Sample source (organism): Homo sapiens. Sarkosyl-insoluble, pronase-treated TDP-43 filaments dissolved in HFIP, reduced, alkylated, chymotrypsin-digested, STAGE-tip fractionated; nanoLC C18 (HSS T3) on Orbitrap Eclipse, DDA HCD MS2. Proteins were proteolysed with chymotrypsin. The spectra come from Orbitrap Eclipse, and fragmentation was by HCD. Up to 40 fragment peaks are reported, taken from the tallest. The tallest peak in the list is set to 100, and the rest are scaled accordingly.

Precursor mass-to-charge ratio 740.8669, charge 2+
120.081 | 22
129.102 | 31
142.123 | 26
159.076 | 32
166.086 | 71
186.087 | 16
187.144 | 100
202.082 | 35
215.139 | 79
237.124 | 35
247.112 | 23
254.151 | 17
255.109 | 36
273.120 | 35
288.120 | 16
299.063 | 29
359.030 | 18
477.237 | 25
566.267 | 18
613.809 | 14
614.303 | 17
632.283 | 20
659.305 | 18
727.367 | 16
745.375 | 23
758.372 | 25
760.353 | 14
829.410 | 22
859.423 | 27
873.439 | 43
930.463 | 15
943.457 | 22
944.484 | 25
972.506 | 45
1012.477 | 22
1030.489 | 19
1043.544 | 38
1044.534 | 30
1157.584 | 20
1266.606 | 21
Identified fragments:
y1	166.086
y2	237.124
y12	1266.606
b2	215.139
b7	745.375
b8	873.439
b9	972.506
b10	1043.544
b11	1157.584
b3-H2O	254.151
b7-H2O	727.367
b12-H2O++	613.809
b12-NH3++	614.303
a2	187.144
int. TG	159.076
int. AN	186.087
int. NS	202.082
int. ANS-H2O	255.109
int. ANS	273.120
int. TGE	288.120
Imm-F	120.081
Sequence: ITGETKDQVANSAF, 45%; ITGESKEQVANSAF, 40%
Neutral mass: 1479.719 Da